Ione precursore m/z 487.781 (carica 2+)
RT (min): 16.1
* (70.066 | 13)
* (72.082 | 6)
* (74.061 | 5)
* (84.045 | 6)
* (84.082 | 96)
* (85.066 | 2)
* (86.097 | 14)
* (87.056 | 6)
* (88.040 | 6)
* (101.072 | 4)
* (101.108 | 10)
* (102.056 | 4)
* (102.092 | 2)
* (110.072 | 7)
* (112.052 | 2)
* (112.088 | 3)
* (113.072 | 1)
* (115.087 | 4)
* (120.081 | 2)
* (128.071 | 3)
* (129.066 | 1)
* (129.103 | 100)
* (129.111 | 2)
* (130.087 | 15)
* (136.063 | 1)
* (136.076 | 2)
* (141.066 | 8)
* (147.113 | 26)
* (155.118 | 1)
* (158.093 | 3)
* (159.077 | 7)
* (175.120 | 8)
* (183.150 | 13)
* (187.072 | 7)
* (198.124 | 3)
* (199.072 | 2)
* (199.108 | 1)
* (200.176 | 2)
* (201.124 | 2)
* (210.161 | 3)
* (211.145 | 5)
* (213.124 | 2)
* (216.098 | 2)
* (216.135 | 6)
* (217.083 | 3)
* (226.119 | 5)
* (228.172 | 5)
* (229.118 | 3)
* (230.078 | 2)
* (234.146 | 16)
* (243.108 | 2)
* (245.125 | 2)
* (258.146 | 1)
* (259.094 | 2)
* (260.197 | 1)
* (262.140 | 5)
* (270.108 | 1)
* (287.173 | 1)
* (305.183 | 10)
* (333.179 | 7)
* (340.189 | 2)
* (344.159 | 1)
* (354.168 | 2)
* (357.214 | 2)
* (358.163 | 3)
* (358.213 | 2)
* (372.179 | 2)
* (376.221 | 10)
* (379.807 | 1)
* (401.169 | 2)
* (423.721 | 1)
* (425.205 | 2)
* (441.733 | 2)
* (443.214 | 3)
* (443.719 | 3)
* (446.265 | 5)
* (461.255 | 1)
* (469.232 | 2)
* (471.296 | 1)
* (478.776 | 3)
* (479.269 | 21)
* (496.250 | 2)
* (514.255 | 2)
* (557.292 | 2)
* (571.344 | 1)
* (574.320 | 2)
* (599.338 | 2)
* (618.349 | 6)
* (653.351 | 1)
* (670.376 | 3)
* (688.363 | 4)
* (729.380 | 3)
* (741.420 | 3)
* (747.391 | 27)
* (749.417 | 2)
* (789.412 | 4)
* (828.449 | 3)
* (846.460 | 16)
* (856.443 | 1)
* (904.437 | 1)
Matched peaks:
  72.082 Imm-V
  84.045 Imm-E-H2O
  84.082 Imm-K-NH3
  86.097 Imm-L/I
  101.108 a1
  102.056 Imm-E
  129.103 y1-H2O
  130.087 y1-NH3
  147.113 y1
  200.176 a2
  210.161 b2-H2O
  211.145 b2-NH3
  216.135 y2-H2O
  228.172 b2
  234.146 y2
  287.173 y3-H2O
  305.183 y3
  340.189 b3-NH3
  354.168 internal EEI-H2O
  357.214 b3
  358.163 internal VEE
  358.213 y4-H2O
  372.179 internal EEI
  376.221 y4
  443.214 internal EEIA
  469.232 b4-NH3
  471.296 y5-H2O
  478.776 prec-H2O^2+
  479.269 prec-NH3^2+
  571.344 a5
  599.338 b5
  618.349 y6
  653.351 b6-NH3
  670.376 b6
  729.380 y7-H2O
  741.420 b7
  747.391 y7
  828.449 b8
  846.460 y8
Proposed peptides:
  KVEEIAASK: 0.99
Explained intensity: 69%
Cleavages seen: 7 of 8
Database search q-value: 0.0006
Neutral mass: 973.547 Da

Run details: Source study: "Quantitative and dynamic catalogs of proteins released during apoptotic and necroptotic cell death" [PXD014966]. Sample source (organism): Homo sapiens. The study maps proteins released by human myeloid cells undergoing TNF-induced apoptosis or necroptosis using label-free proteomics in time-course experiments. These runs are total proteomes of cells treated with vehicle, a caspase inhibitor, or TNF plus a SMAC mimetic for 1 to 7 hours. Conditions of this sample: time: 7 h; method: label-free. Proteolysis was carried out with trypsin. Spectra were acquired by HCD fragmentation.